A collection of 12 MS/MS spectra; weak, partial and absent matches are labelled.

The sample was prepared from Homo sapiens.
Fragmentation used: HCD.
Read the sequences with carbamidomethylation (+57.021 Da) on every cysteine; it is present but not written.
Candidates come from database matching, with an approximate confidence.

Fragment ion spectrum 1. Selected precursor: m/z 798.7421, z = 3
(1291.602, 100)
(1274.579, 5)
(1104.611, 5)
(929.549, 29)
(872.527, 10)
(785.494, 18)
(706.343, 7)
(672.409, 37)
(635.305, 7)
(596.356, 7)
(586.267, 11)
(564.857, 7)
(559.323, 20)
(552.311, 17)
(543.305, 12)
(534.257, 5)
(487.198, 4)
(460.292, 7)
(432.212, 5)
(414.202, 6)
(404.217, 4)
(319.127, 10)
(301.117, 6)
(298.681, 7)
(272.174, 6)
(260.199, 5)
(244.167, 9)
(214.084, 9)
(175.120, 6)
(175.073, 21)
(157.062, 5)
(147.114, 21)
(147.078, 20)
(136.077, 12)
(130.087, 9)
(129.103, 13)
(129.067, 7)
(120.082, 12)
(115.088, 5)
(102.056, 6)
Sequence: QRQKDN[Deamidated]GCFRSSGSLLNNAIK
Reliability: 0.65
Lower-ranked matches: QRQ[Deamidated]KDNGCFRSSGSLLNNAIK (0.15); Q[Deamidated]RQKDNGCFRSSGSLLNNAIK (0.05)
Protein: Alpha-2-macroglobulin (A2M, P01023)
Assigned peaks, taking the likeliest candidate:
(1291.602, 100) "b10"
(1274.579, 5) "b10-NH3"
(1104.611, 5) "none"
(929.549, 29) "y9"
(872.527, 10) "y8"
(785.494, 18) "y7"
(706.343, 7) "none"
(672.409, 37) "y6"
(635.305, 7) "none"
(596.356, 7) "none"
(586.267, 11) "none"
(564.857, 7) "none"
(559.323, 20) "y5"
(552.311, 17) "y11²⁺"
(543.305, 12) "y11-H2O²⁺"
(534.257, 5) "none"
(487.198, 4) "none"
(460.292, 7) "none"
(432.212, 5) "none"
(414.202, 6) "none"
(404.217, 4) "none"
(319.127, 10) "internal SSGS"
(301.117, 6) "none"
(298.681, 7) "none"
(272.174, 6) "none"
(260.199, 5) "y2"
(244.167, 9) "none"
(214.084, 9) "none"
(175.120, 6) "none"
(175.073, 21) "internal SS"
(157.062, 5) "internal SS-H2O"
(147.114, 21) "y1"
(147.078, 20) "internal SS-CO"
(136.077, 12) "none"
(130.087, 9) "y1-NH3"
(129.103, 13) "y1-H2O"
(129.067, 7) "none"
(120.082, 12) "imm F"
(115.088, 5) "none"
(102.056, 6) "none"

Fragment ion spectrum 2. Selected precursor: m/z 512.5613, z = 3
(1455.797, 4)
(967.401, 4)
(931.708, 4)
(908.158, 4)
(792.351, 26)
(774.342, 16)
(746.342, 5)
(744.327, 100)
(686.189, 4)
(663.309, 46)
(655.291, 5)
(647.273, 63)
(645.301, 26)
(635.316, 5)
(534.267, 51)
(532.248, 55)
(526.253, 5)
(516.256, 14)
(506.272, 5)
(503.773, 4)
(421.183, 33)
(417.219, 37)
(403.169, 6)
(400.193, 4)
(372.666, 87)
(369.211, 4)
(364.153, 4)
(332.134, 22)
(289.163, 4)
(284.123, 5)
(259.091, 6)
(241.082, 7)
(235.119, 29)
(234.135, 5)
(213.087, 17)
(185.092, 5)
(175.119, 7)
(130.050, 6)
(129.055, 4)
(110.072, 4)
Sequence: HPDALEEPDDQNR
Reliability: 0.99
Modifications: none | Precursor error: -1.8 ppm | Bonds covered: 10 of 12 | Protein: Low affinity immunoglobulin gamma Fc region receptor II-b (FCGR2B, P31994)
Assigned peaks:
(1455.797, 4) "none"
(967.401, 4) "none"
(931.708, 4) "none"
(908.158, 4) "none"
(792.351, 26) "b7"
(774.342, 16) "b7-H2O"
(746.342, 5) "none"
(744.327, 100) "y6"
(686.189, 4) "none"
(663.309, 46) "b6"
(655.291, 5) "internal PDALEE"
(647.273, 63) "y5"
(645.301, 26) "b6-H2O"
(635.316, 5) "a6"
(534.267, 51) "b5"
(532.248, 55) "y4"
(526.253, 5) "internal PDALE"
(516.256, 14) "b5-H2O"
(506.272, 5) "a5"
(503.773, 4) "none"
(421.183, 33) "b4"
(417.219, 37) "y3"
(403.169, 6) "b4-H2O"
(400.193, 4) "y3-NH3"
(372.666, 87) "y6²⁺"
(369.211, 4) "none"
(364.153, 4) "y6-NH3²⁺"
(332.134, 22) "b3-H2O"
(289.163, 4) "y2"
(284.123, 5) "internal PDA"
(259.091, 6) "internal EE"
(241.082, 7) "internal EE-H2O"
(235.119, 29) "b2"
(234.135, 5) "none"
(213.087, 17) "internal PD"
(185.092, 5) "internal PD-CO"
(175.119, 7) "y1"
(130.050, 6) "none"
(129.055, 4) "none"
(110.072, 4) "imm H"

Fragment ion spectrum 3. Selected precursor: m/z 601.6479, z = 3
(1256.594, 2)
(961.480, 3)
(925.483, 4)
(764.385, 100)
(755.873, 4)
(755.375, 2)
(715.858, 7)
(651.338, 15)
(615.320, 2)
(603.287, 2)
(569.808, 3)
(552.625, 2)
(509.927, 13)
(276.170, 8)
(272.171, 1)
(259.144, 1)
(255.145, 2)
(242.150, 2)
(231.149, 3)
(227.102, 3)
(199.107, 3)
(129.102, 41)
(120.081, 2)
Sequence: FKPEYGRPNVSAANPR
Reliability: 0.90
Modifications: none | Precursor error: -0.3 ppm | Bonds covered: 8 of 15 | Protein: Valine--tRNA ligase (VARS1, P26640)
Assigned peaks:
(1256.594, 2) "none"
(961.480, 3) "none"
(925.483, 4) "y9"
(764.385, 100) "y14²⁺"
(755.873, 4) "y14-NH3²⁺"
(755.375, 2) "y14-H2O²⁺"
(715.858, 7) "y13²⁺"
(651.338, 15) "y12²⁺"
(615.320, 2) "y6"
(603.287, 2) "internal PEYGR"
(569.808, 3) "y11²⁺"
(552.625, 2) "y15³⁺"
(509.927, 13) "y14³⁺"
(276.170, 8) "b2"
(272.171, 1) "y2"
(259.144, 1) "b2-NH3"
(255.145, 2) "y2-NH3"
(242.150, 2) "none"
(231.149, 3) "none"
(227.102, 3) "internal PE"
(199.107, 3) "internal PE-CO"
(129.102, 41) "none"
(120.081, 2) "imm F"

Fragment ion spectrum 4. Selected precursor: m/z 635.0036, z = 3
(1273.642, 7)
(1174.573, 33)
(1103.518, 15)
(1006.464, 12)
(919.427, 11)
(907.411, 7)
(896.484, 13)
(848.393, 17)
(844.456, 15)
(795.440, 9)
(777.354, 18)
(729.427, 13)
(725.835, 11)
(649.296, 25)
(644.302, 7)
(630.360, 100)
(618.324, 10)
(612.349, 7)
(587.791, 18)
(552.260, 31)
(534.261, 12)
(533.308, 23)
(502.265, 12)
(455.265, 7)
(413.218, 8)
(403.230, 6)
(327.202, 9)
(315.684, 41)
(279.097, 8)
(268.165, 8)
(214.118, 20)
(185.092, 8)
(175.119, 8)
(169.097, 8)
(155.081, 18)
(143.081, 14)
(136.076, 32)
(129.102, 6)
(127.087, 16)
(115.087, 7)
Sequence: GPLLREETYDVPPAFAK
Reliability: 0.99
Modifications: none | Precursor error: +0.1 ppm | Bonds covered: 8 of 16 | Protein: Breast cancer anti-estrogen resistance protein 1 (BCAR1, P56945)
Assigned peaks:
(1273.642, 7) "b11"
(1174.573, 33) "b10"
(1103.518, 15) "none"
(1006.464, 12) "none"
(919.427, 11) "none"
(907.411, 7) "none"
(896.484, 13) "b8"
(848.393, 17) "none"
(844.456, 15) "y8"
(795.440, 9) "b7"
(777.354, 18) "none"
(729.427, 13) "y7"
(725.835, 11) "none"
(649.296, 25) "none"
(644.302, 7) "none"
(630.360, 100) "y6"
(618.324, 10) "none"
(612.349, 7) "none"
(587.791, 18) "b10²⁺"
(552.260, 31) "none"
(534.261, 12) "none"
(533.308, 23) "y5"
(502.265, 12) "none"
(455.265, 7) "none"
(413.218, 8) "internal PPAF"
(403.230, 6) "none"
(327.202, 9) "none"
(315.684, 41) "y6²⁺"
(279.097, 8) "internal YD"
(268.165, 8) "b3"
(214.118, 20) "none"
(185.092, 8) "none"
(175.119, 8) "none"
(169.097, 8) "internal PA"
(155.081, 18) "b2"
(143.081, 14) "none"
(136.076, 32) "imm Y"
(129.102, 6) "y1-H2O"
(127.087, 16) "a2"
(115.087, 7) "none"

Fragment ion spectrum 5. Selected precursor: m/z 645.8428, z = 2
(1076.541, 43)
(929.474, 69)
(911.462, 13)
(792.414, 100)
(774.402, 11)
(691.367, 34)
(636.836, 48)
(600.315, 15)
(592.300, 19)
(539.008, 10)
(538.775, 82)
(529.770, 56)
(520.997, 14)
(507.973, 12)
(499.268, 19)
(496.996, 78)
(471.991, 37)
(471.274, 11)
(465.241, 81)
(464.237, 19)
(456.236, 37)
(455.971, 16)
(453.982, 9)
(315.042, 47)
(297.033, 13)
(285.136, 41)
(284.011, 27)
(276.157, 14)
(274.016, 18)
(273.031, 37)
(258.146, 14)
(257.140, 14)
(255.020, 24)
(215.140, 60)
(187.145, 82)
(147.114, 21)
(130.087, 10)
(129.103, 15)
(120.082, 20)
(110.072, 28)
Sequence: TLFHTVQSTEK
Reliability: 0.99
Modifications: none | Precursor error: +7.3 ppm | Bonds covered: 8 of 10 | Protein: Rho GTPase-activating protein 26 (ARHGAP26, Q9UNA1)
Assigned peaks:
(1076.541, 43) "y9"
(929.474, 69) "y8"
(911.462, 13) "y8-H2O"
(792.414, 100) "y7"
(774.402, 11) "y7-H2O"
(691.367, 34) "y6"
(636.836, 48) "prec-H2O²⁺"
(600.315, 15) "b5"
(592.300, 19) "y5"
(539.008, 10) "none"
(538.775, 82) "y9²⁺"
(529.770, 56) "y9-H2O²⁺"
(520.997, 14) "none"
(507.973, 12) "none"
(499.268, 19) "b4"
(496.996, 78) "none"
(471.991, 37) "none"
(471.274, 11) "a4"
(465.241, 81) "y8²⁺"
(464.237, 19) "y4"
(456.236, 37) "y8-H2O²⁺"
(455.971, 16) "none"
(453.982, 9) "none"
(315.042, 47) "none"
(297.033, 13) "none"
(285.136, 41) "internal FH"
(284.011, 27) "none"
(276.157, 14) "y2"
(274.016, 18) "none"
(273.031, 37) "none"
(258.146, 14) "y2-H2O"
(257.140, 14) "internal FH-CO"
(255.020, 24) "none"
(215.140, 60) "b2"
(187.145, 82) "a2"
(147.114, 21) "y1"
(130.087, 10) "y1-NH3"
(129.103, 15) "y1-H2O"
(120.082, 20) "imm F"
(110.072, 28) "imm H"

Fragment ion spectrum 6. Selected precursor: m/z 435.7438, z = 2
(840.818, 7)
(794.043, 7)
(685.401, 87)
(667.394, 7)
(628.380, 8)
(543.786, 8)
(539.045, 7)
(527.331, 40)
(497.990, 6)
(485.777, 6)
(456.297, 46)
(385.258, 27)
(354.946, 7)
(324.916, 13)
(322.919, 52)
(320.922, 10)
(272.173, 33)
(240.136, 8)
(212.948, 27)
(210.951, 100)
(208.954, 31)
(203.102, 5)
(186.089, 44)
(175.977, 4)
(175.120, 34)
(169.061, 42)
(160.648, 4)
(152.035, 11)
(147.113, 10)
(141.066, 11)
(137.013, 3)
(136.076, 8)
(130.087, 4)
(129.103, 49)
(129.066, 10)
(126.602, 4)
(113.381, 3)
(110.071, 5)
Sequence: GQGTAALPR
Reliability: 0.99
Modifications: none | Precursor error: +1.3 ppm | Bonds covered: 7 of 8 | Protein: TBC1 domain family member 9 (TBC1D9, Q6ZT07)
Assigned peaks:
(840.818, 7) "none"
(794.043, 7) "none"
(685.401, 87) "y7"
(667.394, 7) "y7-H2O"
(628.380, 8) "y6"
(543.786, 8) "none"
(539.045, 7) "none"
(527.331, 40) "y5"
(497.990, 6) "none"
(485.777, 6) "none"
(456.297, 46) "y4"
(385.258, 27) "y3"
(354.946, 7) "none"
(324.916, 13) "none"
(322.919, 52) "none"
(320.922, 10) "none"
(272.173, 33) "y2"
(240.136, 8) "none"
(212.948, 27) "none"
(210.951, 100) "none"
(208.954, 31) "none"
(203.102, 5) "none"
(186.089, 44) "b2"
(175.977, 4) "none"
(175.120, 34) "y1"
(169.061, 42) "b2-NH3"
(160.648, 4) "none"
(152.035, 11) "none"
(147.113, 10) "none"
(141.066, 11) "none"
(137.013, 3) "none"
(136.076, 8) "none"
(130.087, 4) "none"
(129.103, 49) "none"
(129.066, 10) "none"
(126.602, 4) "none"
(113.381, 3) "none"
(110.071, 5) "none"

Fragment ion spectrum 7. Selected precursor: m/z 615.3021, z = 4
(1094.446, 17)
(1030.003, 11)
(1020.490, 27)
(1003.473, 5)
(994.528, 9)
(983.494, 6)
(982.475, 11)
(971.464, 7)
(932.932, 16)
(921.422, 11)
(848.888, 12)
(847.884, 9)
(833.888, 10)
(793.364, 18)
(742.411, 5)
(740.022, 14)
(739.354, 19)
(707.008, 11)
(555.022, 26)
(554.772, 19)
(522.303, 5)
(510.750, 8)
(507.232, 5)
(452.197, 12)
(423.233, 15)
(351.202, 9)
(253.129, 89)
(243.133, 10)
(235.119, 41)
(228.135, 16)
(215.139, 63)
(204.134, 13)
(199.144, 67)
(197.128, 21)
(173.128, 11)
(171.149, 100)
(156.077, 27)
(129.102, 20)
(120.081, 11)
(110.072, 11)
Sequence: ELPTGNHEEAEEKPDLFVAVPH
Reliability: 0.90
Modifications: none | Precursor error: -0.8 ppm | Bonds covered: 7 of 21 | Protein: Cerberus (CER1, O95813)
Assigned peaks:
(1094.446, 17) "none"
(1030.003, 11) "none"
(1020.490, 27) "none"
(1003.473, 5) "none"
(994.528, 9) "y9"
(983.494, 6) "none"
(982.475, 11) "none"
(971.464, 7) "none"
(932.932, 16) "none"
(921.422, 11) "none"
(848.888, 12) "none"
(847.884, 9) "none"
(833.888, 10) "none"
(793.364, 18) "none"
(742.411, 5) "none"
(740.022, 14) "none"
(739.354, 19) "y20³⁺"
(707.008, 11) "y19³⁺"
(555.022, 26) "y20⁴⁺ isotope"
(554.772, 19) "y20⁴⁺"
(522.303, 5) "y5"
(510.750, 8) "none"
(507.232, 5) "internal PTGNH"
(452.197, 12) "none"
(423.233, 15) "y4"
(351.202, 9) "none"
(253.129, 89) "y2"
(243.133, 10) "b2"
(235.119, 41) "y2-H2O"
(228.135, 16) "none"
(215.139, 63) "a2"
(204.134, 13) "none"
(199.144, 67) "none"
(197.128, 21) "none"
(173.128, 11) "none"
(171.149, 100) "none"
(156.077, 27) "y1"
(129.102, 20) "none"
(120.081, 11) "imm F"
(110.072, 11) "imm H"

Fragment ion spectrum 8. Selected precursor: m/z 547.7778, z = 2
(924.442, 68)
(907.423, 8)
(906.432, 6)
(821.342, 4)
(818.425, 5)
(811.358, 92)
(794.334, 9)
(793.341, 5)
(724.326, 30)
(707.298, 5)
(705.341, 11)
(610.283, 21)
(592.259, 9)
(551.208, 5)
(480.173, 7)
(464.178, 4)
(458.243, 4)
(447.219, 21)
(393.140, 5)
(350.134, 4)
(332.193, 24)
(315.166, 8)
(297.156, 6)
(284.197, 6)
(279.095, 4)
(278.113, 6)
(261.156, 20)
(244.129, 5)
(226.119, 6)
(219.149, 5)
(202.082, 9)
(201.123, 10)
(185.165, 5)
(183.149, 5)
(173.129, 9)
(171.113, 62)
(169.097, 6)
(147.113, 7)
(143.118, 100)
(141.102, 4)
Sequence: AVLSNYDANK
Reliability: 0.99
Modifications: none | Precursor error: +0.6 ppm | Bonds covered: 8 of 9 | Protein: Epidermal growth factor receptor (EGFR, P00533)
Assigned peaks:
(924.442, 68) "y8"
(907.423, 8) "y8-NH3"
(906.432, 6) "y8-H2O"
(821.342, 4) "none"
(818.425, 5) "none"
(811.358, 92) "y7"
(794.334, 9) "y7-NH3"
(793.341, 5) "y7-H2O"
(724.326, 30) "y6"
(707.298, 5) "y6-NH3"
(705.341, 11) "none"
(610.283, 21) "y5"
(592.259, 9) "none"
(551.208, 5) "none"
(480.173, 7) "internal SNYD"
(464.178, 4) "internal NYDA"
(458.243, 4) "none"
(447.219, 21) "y4"
(393.140, 5) "internal NYD"
(350.134, 4) "internal YDA"
(332.193, 24) "y3"
(315.166, 8) "y3-NH3"
(297.156, 6) "none"
(284.197, 6) "b3"
(279.095, 4) "internal YD"
(278.113, 6) "internal NY"
(261.156, 20) "y2"
(244.129, 5) "y2-NH3"
(226.119, 6) "none"
(219.149, 5) "none"
(202.082, 9) "internal SN"
(201.123, 10) "internal LS"
(185.165, 5) "none"
(183.149, 5) "none"
(173.129, 9) "internal LS-CO"
(171.113, 62) "b2"
(169.097, 6) "none"
(147.113, 7) "y1"
(143.118, 100) "a2"
(141.102, 4) "none"

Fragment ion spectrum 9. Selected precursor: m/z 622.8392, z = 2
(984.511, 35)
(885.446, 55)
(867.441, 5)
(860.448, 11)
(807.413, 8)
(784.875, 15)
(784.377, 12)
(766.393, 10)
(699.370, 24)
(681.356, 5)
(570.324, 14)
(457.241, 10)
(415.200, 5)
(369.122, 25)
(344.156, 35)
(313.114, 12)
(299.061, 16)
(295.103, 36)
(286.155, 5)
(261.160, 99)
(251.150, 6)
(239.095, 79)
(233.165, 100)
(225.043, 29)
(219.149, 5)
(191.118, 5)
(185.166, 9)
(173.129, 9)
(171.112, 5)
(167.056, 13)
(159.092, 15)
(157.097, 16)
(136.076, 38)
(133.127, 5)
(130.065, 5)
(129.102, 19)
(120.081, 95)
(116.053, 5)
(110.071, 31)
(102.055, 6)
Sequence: LFVWEILHST
Reliability: 0.99
Modifications: none | Precursor error: +3.0 ppm | Bonds covered: 6 of 9 | Protein: Nuclear cap-binding protein subunit 1 (NCBP1, Q09161)
Assigned peaks:
(984.511, 35) "y8"
(885.446, 55) "y7"
(867.441, 5) "y7-H2O"
(860.448, 11) "none"
(807.413, 8) "none"
(784.875, 15) "none"
(784.377, 12) "none"
(766.393, 10) "none"
(699.370, 24) "y6"
(681.356, 5) "y6-H2O"
(570.324, 14) "y5"
(457.241, 10) "y4"
(415.200, 5) "internal VWE"
(369.122, 25) "none"
(344.156, 35) "y3"
(313.114, 12) "none"
(299.061, 16) "none"
(295.103, 36) "none"
(286.155, 5) "internal VW"
(261.160, 99) "b2"
(251.150, 6) "internal LH"
(239.095, 79) "none"
(233.165, 100) "a2"
(225.043, 29) "none"
(219.149, 5) "none"
(191.118, 5) "none"
(185.166, 9) "none"
(173.129, 9) "none"
(171.112, 5) "none"
(167.056, 13) "none"
(159.092, 15) "imm W"
(157.097, 16) "none"
(136.076, 38) "none"
(133.127, 5) "none"
(130.065, 5) "none"
(129.102, 19) "none"
(120.081, 95) "imm F"
(116.053, 5) "none"
(110.071, 31) "imm H"
(102.055, 6) "y1-H2O"

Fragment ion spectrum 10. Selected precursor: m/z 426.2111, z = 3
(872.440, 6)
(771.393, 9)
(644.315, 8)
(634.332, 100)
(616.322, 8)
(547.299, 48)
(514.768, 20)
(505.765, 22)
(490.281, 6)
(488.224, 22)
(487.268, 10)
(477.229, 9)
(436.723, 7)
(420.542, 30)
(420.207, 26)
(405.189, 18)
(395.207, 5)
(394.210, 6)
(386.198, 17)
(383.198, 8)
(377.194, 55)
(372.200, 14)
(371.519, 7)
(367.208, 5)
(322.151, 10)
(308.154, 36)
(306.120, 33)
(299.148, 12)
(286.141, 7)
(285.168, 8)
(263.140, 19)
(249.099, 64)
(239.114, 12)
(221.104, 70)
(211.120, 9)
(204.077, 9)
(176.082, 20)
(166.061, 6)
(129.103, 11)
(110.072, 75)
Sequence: [Gln->pyro-Glu]-QHGVTHSGARPF
Reliability: 0.99
Modifications: cyclisation to pyroglutamate on the N-terminus | Precursor error: +0.5 ppm | Bonds covered: 8 of 11 | Protein: Zinc finger protein 579 (ZNF579, Q8NAF0)
Assigned peaks:
(872.440, 6) "y8"
(771.393, 9) "y7"
(644.315, 8) "none"
(634.332, 100) "y6"
(616.322, 8) "y6-H2O"
(547.299, 48) "y5"
(514.768, 20) "y10²⁺"
(505.765, 22) "y10-H2O²⁺"
(490.281, 6) "y4"
(488.224, 22) "b5-H2O"
(487.268, 10) "none"
(477.229, 9) "none"
(436.723, 7) "y8²⁺"
(420.542, 30) "prec-H2O³⁺ isotope"
(420.207, 26) "prec-H2O³⁺"
(405.189, 18) "b4"
(395.207, 5) "internal HGVT"
(394.210, 6) "none"
(386.198, 17) "y7²⁺"
(383.198, 8) "none"
(377.194, 55) "y7-H2O²⁺"
(372.200, 14) "internal SGAR"
(371.519, 7) "none"
(367.208, 5) "none"
(322.151, 10) "b6²⁺"
(308.154, 36) "none"
(306.120, 33) "b3"
(299.148, 12) "none"
(286.141, 7) "none"
(285.168, 8) "internal GAR"
(263.140, 19) "y2"
(249.099, 64) "b2"
(239.114, 12) "internal TH"
(221.104, 70) "a2"
(211.120, 9) "internal TH-CO"
(204.077, 9) "none"
(176.082, 20) "none"
(166.061, 6) "none"
(129.103, 11) "none"
(110.072, 75) "imm H"

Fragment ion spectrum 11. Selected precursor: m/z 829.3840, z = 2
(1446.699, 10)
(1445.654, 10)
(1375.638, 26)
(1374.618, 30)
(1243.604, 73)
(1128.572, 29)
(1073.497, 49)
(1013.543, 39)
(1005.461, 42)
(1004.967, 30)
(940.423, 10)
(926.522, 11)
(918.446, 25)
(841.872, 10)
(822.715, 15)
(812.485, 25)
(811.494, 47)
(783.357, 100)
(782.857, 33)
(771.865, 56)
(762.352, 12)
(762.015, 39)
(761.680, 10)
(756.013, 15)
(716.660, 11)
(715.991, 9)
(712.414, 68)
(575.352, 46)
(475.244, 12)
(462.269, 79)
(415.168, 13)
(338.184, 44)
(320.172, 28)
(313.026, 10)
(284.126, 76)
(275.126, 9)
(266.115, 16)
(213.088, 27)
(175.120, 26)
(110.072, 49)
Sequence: DPAMDDSDVHISSLR
Reliability: 0.99
Modifications: none | Precursor error: +7.3 ppm | Bonds covered: 12 of 14 | Protein: WD repeat and SOCS box-containing protein 2 (WSB2, Q9NYS7)
Assigned peaks:
(1446.699, 10) "none"
(1445.654, 10) "y13"
(1375.638, 26) "none"
(1374.618, 30) "y12"
(1243.604, 73) "y11"
(1128.572, 29) "y10"
(1073.497, 49) "none"
(1013.543, 39) "y9"
(1005.461, 42) "none"
(1004.967, 30) "none"
(940.423, 10) "none"
(926.522, 11) "y8"
(918.446, 25) "none"
(841.872, 10) "none"
(822.715, 15) "none"
(812.485, 25) "none"
(811.494, 47) "y7"
(783.357, 100) "none"
(782.857, 33) "none"
(771.865, 56) "y14²⁺"
(762.352, 12) "none"
(762.015, 39) "none"
(761.680, 10) "none"
(756.013, 15) "none"
(716.660, 11) "none"
(715.991, 9) "none"
(712.414, 68) "y6"
(575.352, 46) "y5"
(475.244, 12) "none"
(462.269, 79) "y4"
(415.168, 13) "b4"
(338.184, 44) "internal HIS"
(320.172, 28) "internal HIS-H2O"
(313.026, 10) "none"
(284.126, 76) "b3"
(275.126, 9) "none"
(266.115, 16) "b3-H2O"
(213.088, 27) "b2"
(175.120, 26) "y1"
(110.072, 49) "imm H"

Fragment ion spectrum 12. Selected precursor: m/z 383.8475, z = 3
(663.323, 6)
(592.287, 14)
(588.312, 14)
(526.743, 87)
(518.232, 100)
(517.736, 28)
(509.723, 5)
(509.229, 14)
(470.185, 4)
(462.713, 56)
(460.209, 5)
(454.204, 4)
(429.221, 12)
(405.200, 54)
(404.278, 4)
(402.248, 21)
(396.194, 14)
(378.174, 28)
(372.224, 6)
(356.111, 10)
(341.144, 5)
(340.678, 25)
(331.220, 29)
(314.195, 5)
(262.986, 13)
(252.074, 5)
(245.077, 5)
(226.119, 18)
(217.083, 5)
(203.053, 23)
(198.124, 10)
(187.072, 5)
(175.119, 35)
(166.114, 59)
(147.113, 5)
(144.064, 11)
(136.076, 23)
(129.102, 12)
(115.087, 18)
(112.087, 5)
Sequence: PQDEAYDRR
Reliability: 0.99
Modifications: none | Precursor error: -0.3 ppm | Bonds covered: 6 of 8 | Protein: DNA replication licensing factor MCM4 (MCM4, P33991)
Assigned peaks:
(663.323, 6) "y5-NH3"
(592.287, 14) "y4-NH3"
(588.312, 14) "none"
(526.743, 87) "y8²⁺"
(518.232, 100) "y8-NH3²⁺"
(517.736, 28) "y8-H2O²⁺"
(509.723, 5) "none"
(509.229, 14) "none"
(470.185, 4) "b4"
(462.713, 56) "y7²⁺"
(460.209, 5) "none"
(454.204, 4) "y7-NH3²⁺"
(429.221, 12) "y3-NH3"
(405.200, 54) "y6²⁺"
(404.278, 4) "none"
(402.248, 21) "none"
(396.194, 14) "y6-H2O²⁺"
(378.174, 28) "prec-NH3³⁺"
(372.224, 6) "none"
(356.111, 10) "none"
(341.144, 5) "b3"
(340.678, 25) "y5²⁺"
(331.220, 29) "y2"
(314.195, 5) "y2-NH3"
(262.986, 13) "none"
(252.074, 5) "none"
(245.077, 5) "internal DE"
(226.119, 18) "b2"
(217.083, 5) "internal DE-CO"
(203.053, 23) "none"
(198.124, 10) "a2"
(187.072, 5) "none"
(175.119, 35) "y1"
(166.114, 59) "y2²⁺"
(147.113, 5) "none"
(144.064, 11) "none"
(136.076, 23) "imm Y"
(129.102, 12) "none"
(115.087, 18) "none"
(112.087, 5) "imm R-NH3"